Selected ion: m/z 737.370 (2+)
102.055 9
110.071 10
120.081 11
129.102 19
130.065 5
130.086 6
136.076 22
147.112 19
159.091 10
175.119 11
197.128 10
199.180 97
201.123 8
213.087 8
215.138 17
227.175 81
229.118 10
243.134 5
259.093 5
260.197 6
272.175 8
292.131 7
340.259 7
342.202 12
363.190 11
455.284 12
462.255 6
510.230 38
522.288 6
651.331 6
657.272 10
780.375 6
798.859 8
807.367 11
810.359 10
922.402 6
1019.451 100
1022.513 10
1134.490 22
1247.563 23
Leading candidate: ILLDPN(+0.98)SEEVSEK - 99%
PTMs: deamidation on N6; Formula: C63H104N14O26; Backbone bonds with an ion: 8 of 12; From protein: SWI/SNF-related matrix-associated actin-dependent regulator of chromatin subfamily A member 2 (SMARCA2, P51531); Residues: 660-672; Taxon: Homo sapiens; Neutral mass: 1472.725 Da; Order not fixed by the main ion series: S7-E9, S11-E12
Ions assigned: y1 at 147.11; y3 at 363.19; y4 at 462.26; y7 at 807.37; y8 at 922.40; y9 at 1019.45; y9++ at 510.23; y10 at 1134.49; y11 at 1247.56; b2 at 227.18; b3 at 340.26; b4 at 455.28; y1-H2O at 129.10; y1-NH3 at 130.09; a2 at 199.18; internal LD-CO at 201.12; internal DP at 213.09; internal LD at 229.12; internal EE at 259.09; internal LLD at 342.20; internal PN(+0.98)SEEV at 657.27; E immonium at 102.06

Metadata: Sample source (organism): Homo sapiens. Protein cleavage by trypsin. Fragment ions were generated by HCD.